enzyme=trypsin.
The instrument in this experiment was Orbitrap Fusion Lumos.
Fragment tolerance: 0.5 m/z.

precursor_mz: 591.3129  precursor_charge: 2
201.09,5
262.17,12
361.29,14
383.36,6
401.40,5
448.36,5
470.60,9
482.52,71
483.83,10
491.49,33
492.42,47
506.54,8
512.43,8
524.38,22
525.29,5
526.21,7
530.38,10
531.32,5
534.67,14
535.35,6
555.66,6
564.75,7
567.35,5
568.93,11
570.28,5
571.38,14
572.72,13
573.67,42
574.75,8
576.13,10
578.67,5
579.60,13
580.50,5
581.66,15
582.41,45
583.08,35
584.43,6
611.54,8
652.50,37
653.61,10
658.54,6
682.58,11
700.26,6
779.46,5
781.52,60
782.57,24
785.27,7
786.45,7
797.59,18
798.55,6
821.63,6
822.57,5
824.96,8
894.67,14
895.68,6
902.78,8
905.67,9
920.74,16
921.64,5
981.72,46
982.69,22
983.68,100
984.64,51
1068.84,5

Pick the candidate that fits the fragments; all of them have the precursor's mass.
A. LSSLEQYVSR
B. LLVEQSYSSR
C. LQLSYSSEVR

Option A: LSSLEQYVSR. The b and y ions that match come to 16 for A, 6 for B and 4 for C.

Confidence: near certain
Fragment annotation:
201.09,b2
262.17,y2
361.29,y3
383.36,b4-H2O
401.40,b4
491.49,y8 2+
506.54,y4-H2O
512.43,b5-H2O
524.38,y4
525.29,y4 M+1
530.38,b5
582.41,prec-H2O 2+
652.50,y5
653.61,y5 M+1
658.54,b6
781.52,y6
782.57,y6 M+1
821.63,b7
894.67,y7
895.68,y7 M+1
920.74,b8
921.64,b8 M+1
981.72,y8
982.69,y8 M+1
1068.84,y9